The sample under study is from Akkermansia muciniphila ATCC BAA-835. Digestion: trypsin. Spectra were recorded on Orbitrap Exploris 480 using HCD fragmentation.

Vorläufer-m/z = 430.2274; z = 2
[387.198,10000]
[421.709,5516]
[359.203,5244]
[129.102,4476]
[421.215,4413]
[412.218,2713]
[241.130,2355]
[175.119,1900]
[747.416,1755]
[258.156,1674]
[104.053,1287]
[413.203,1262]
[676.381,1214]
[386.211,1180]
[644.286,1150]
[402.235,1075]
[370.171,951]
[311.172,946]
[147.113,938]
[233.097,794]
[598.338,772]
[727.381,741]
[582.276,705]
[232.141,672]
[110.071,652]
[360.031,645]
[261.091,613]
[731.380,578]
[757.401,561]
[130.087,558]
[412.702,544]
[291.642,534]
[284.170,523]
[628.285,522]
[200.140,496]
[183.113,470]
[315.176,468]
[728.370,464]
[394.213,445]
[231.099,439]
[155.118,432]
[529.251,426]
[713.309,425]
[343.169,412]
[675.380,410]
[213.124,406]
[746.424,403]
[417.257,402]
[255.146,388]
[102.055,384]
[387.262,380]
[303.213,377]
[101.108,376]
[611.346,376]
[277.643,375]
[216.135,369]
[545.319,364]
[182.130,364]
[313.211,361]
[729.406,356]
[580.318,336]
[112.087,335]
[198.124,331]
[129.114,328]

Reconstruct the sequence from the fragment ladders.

The precursor is at m/z 430.2274, its charge is 2+, and its neutral mass is 858.440 Da.

Series: y; read from: C-terminus; start: water plus a proton (19.018):
y1 175.119: +156.101 = R
y2 303.213: +128.094 = K
y3 417.257: +114.044 = N
y4 545.319: +128.062 = Q
y? 731.380: +186.061 = a gap that fits W, or A + D, or E + G (order open)
From the final y ion to the full peptide (MH+): 128.07 = Q

So far the sequence reads Q[186.061 Da]QNKR, with masses in place of the unread parts.

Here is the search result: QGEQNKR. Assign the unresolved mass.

186.061: GE, 186.064 by calculation
Its calculated mass is 858.431 Da, and the precursor gives 858.440.

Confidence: 0.90
What each peak is: immonium K 101.108; immonium E 102.055; immonium R-NH3 112.087; immonium R 129.114; y1 175.119; y2 303.213; b6 2+ 343.169; y3 417.257; precursor-H2O 2+ 421.215; precursor-NH3 2+ 421.709; y4 545.319; y6 731.380